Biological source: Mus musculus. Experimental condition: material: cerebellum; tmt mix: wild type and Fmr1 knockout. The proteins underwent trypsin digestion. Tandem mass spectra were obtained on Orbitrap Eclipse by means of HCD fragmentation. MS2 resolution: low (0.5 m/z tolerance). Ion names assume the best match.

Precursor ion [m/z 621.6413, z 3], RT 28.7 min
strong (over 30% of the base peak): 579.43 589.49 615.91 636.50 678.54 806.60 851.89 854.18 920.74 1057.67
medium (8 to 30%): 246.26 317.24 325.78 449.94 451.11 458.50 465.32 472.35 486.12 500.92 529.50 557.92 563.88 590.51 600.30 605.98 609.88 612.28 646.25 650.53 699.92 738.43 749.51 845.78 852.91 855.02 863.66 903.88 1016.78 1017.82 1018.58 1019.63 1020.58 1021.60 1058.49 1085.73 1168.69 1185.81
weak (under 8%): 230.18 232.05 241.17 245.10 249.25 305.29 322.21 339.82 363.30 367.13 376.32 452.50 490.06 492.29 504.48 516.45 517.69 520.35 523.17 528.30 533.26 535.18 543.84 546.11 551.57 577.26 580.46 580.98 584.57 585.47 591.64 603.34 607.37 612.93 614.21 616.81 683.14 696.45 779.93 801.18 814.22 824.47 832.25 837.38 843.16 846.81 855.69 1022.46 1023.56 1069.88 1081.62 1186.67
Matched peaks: 363.30 [y3]; 636.50 [y6]; 749.51 [y7]; 863.66 [y8]; 920.74 [y9]; 1057.67 [y10]; 529.50 [y10^2]; 1185.81 [y11]; 699.92 [y13^2]; 465.32 [b1]; 678.54 [b3]; 806.60 [b4]; 472.35 [b5^2]; 500.92 [b6^2]; 557.92 [b7^2]; 1168.69 [y11-NH3]; 650.53 [a3]; 579.43 [y5 or b2]; 615.91 [p-H2O^3]; 1058.49 [y10 M+1]; 1186.67 [y11 M+1]
ID: (+304.21)-C(+57.02)NVQHGNLGSETSR
Assignment confidence: 99%
Could also be: none found
Calculated mass: 1861.9025 Da | Protein: G protein-activated inward rectifier potassium channel 1 (Kcnj3, P63250) | Precursor neutral mass: 1861.902 Da